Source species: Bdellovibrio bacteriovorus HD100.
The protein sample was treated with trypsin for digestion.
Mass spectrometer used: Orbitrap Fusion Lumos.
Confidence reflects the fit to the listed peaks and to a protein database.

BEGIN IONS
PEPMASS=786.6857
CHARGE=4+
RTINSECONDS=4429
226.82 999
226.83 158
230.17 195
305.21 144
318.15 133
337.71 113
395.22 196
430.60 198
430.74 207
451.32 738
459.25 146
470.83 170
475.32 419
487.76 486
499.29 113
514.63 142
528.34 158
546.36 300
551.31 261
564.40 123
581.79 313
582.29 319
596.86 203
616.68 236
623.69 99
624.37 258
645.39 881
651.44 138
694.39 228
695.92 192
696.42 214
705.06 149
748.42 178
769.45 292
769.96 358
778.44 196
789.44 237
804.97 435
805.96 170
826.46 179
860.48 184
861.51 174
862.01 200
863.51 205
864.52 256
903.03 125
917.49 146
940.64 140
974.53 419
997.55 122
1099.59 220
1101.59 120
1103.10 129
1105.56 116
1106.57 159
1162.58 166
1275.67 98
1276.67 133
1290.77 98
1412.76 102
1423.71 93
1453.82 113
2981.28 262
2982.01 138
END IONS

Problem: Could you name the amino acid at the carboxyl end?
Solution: K, that is, lysine.

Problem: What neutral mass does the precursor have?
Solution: 3142.714 Da, calculated as (m/z − 1.00728) × 4.

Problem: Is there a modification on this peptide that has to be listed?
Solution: Yes, list a TMTpro tag on the N-terminus, oxidation on M12, a TMTpro tag on K21 and a TMTpro tag on K22.

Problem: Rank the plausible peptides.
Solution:
* (+304.21)-GIAQDAGGMGLM(+15.99)IAFTPHDGK(+304.21)K(+304.21) (99%)

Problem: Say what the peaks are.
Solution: y1 = 451.32, y3 = 940.64, y3++ = 470.83, y4++ = 528.34, y5++ = 596.86, y6++ = 645.39, y6+++ = 430.60, y7++ = 695.92, y8++ = 769.45, y9++ = 804.97, y10++ = 861.51, y11+++ = 623.69, b2 = 475.32, b3 = 546.36, b5 = 789.44, b6 = 860.48, b8 = 974.53, b9 = 1105.56, b10 = 1162.58, b11 = 1275.67, internal GLM(+15.99) = 318.15, tag ion = 305.21, y7++ 13C = 696.42, y10++ 13C = 862.01, b9 13C = 1106.57, b11 13C = 1276.67

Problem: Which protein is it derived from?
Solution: Acetylornithine/succinyldiaminopimelate aminotransferase (argD, Q6MRF9), residues 382 to 403.

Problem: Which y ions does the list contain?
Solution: y1, y3, y4, y5, y6, y7, y8, y9, y10 and y11.

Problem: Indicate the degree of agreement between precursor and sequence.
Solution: The theoretical value, m/z 786.6845, yields a relative error of +1.5 ppm.

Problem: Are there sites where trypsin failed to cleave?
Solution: Missed cleavage count: 1; located after K21.